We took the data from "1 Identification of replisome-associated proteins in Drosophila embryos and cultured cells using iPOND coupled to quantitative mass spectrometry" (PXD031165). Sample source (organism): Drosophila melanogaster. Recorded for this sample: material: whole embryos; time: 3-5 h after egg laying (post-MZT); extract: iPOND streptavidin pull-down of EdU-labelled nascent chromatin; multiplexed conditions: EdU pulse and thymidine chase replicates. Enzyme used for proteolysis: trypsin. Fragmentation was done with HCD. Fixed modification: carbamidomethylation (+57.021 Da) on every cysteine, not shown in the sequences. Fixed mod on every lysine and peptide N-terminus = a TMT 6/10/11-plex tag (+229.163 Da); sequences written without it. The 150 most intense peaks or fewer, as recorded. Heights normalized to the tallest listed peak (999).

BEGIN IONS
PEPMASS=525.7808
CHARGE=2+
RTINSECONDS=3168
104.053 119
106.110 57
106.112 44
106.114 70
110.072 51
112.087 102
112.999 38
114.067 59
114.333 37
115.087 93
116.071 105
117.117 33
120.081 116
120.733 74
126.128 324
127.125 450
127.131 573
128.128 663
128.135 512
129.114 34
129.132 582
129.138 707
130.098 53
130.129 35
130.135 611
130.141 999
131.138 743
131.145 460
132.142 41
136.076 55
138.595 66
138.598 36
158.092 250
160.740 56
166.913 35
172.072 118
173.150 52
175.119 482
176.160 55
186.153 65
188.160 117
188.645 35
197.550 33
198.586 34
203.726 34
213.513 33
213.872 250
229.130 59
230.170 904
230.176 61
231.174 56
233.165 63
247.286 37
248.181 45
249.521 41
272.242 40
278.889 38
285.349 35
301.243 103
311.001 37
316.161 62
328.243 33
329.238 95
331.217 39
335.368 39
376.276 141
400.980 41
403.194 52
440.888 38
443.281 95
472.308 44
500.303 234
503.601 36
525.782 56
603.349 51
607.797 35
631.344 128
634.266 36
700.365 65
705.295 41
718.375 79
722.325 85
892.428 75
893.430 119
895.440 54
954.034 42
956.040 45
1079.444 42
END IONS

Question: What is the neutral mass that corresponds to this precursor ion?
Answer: Multiplying (m/z − 1.00728) by 2 gives a neutral mass of 1049.547 Da.

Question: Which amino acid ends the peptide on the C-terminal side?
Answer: R = arginine.

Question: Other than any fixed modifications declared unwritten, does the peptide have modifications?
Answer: No, there is none to report.

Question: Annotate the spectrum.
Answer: y1 175.12; y7 722.33; b1 329.24; b2 443.28; b3 500.30; b4 631.34; b5 718.38; y1-NH3 158.09; y2-NH3 229.13; y3-NH3 316.16; y4-NH3 403.19; y7-NH3 705.30; b5-H2O 700.37; a1 301.24; a3 472.31; a4 603.35; prec^2 525.78; immonium M 104.05; immonium R-NH3 112.09; immonium R 129.11; cleaved tag 230.17; reporter 126.13; reporter 127.13; reporter 127.13; reporter 128.13; reporter 128.14; reporter 129.13; reporter 129.14; reporter 130.13; reporter 130.14; reporter 130.14; reporter 131.14; reporter 131.15; reporter+i 132.14; cleaved tag+i 231.17

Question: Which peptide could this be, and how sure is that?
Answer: VNGMSSAR
ID confidence: high

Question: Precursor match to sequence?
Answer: That is an error of -1.9 ppm, since the calculated m/z is 525.7818.

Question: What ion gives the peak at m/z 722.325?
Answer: It is y7 at m/z 722.325: the last 7 residues (NGMSSAR), charge 1+.

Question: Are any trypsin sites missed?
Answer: No, none.